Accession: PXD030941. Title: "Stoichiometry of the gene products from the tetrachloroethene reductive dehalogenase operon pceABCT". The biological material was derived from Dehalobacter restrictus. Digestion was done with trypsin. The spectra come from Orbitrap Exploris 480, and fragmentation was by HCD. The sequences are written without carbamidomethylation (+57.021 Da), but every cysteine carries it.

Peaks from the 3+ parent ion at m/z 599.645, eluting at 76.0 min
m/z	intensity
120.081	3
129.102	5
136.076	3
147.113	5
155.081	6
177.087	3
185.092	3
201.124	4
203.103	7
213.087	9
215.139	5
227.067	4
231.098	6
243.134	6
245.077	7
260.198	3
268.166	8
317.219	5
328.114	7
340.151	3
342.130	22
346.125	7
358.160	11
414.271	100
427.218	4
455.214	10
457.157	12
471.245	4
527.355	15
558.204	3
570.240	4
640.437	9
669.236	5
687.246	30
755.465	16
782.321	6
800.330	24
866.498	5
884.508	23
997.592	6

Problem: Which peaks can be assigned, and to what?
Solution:
m/z 147.11: y(1) +K
m/z 260.20: y(2) +L
m/z 317.22: y(3) +G
m/z 414.27: y(4) +P
m/z 527.36: y(5) +I
m/z 640.44: y(6) +I
m/z 755.47: y(7) +D
m/z 884.51: y(8) +E
m/z 997.59: y(9) +I
m/z 231.10: b(2) +TE
m/z 346.13: b(3) +D
m/z 558.20: b(5) +PD
m/z 687.25: b(6) +E
m/z 800.33: b(7) +I
m/z 129.10: y(1)-H2O
m/z 866.50: y(8)-H2O
m/z 213.09: b(2)-H2O
m/z 328.11: b(3)-H2O
m/z 669.24: b(6)-H2O
m/z 782.32: b(7)-H2O
m/z 203.10: a(2)
m/z 155.08: internal PG
m/z 215.14: internal EI-CO
m/z 227.07: internal ED-H2O
m/z 243.13: internal EI
m/z 245.08: internal ED
m/z 268.17: internal IPG
m/z 340.15: internal DEI-H2O
m/z 342.13: internal EDP
m/z 358.16: internal DEI
m/z 455.21: internal PDEI
m/z 457.16: internal EDPD
m/z 471.25: internal DEII

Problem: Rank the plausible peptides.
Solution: TEDPDEIIEDIIPGLK 99%

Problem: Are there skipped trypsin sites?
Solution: Count: 0.

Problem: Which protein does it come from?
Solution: UDP-N-acetylmuramoyl-L-alanyl-D-glutamate--2,6-diaminopimelate ligase (murE, A0A857DM54), residues 413 to 428.

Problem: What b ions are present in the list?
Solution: b2, b3, b5, b6 and b7.